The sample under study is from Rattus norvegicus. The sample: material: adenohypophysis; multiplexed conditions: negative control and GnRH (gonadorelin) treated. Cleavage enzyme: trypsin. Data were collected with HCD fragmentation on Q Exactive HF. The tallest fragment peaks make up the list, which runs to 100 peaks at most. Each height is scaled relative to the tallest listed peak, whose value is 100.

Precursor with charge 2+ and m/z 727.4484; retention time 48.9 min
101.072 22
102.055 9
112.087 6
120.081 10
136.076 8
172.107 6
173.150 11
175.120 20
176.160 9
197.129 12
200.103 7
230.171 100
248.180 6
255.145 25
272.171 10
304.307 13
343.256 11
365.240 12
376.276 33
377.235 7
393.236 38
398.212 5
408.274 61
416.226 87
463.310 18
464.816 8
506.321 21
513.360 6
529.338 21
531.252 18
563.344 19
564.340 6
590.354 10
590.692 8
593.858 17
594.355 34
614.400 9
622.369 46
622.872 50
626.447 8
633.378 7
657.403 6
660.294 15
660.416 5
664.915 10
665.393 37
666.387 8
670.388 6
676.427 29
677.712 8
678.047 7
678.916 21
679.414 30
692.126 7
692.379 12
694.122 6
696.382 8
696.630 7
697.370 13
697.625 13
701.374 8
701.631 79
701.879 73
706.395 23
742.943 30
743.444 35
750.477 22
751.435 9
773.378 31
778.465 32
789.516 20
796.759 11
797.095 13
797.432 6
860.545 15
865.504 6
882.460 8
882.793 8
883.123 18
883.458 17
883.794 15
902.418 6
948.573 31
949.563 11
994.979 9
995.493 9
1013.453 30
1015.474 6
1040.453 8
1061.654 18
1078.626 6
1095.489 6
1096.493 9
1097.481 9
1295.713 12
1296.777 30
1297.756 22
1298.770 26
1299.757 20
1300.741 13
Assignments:
| m/z | ion |
|---|---|
| 136.076 | Imm-Y |
| 230.171 | cleaved tag |
| 365.240 | a1 |
| 376.276 | y1 |
| 393.236 | b1 |
| 463.310 | y2 |
| 506.321 | b2 |
| 563.344 | b3 |
| 594.355 | y3 |
| 665.393 | y4 |
| 676.427 | b4 |
| 778.465 | y5 |
| 789.516 | b5 |
| 860.545 | b6 |
| 948.573 | y7 |
| 1061.654 | y8 |
| 1078.626 | b8 |
Possible sequences: {"(tmt)-YLGLLAMSK(tmt)": "high"}
Modifications: a TMT 6/10/11-plex tag on the N-terminus and a TMT 6/10/11-plex tag on K9; Elemental formula: C62[13C]8H118N12[15N]2O16S; Error: +2.9 ppm; Share of listed intensity explained: 26%; Cleavages seen: 8 of 8; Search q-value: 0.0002; Protein's organism: Rattus norvegicus; Observed mass: 1452.882 Da; Residues the ladder does not order: none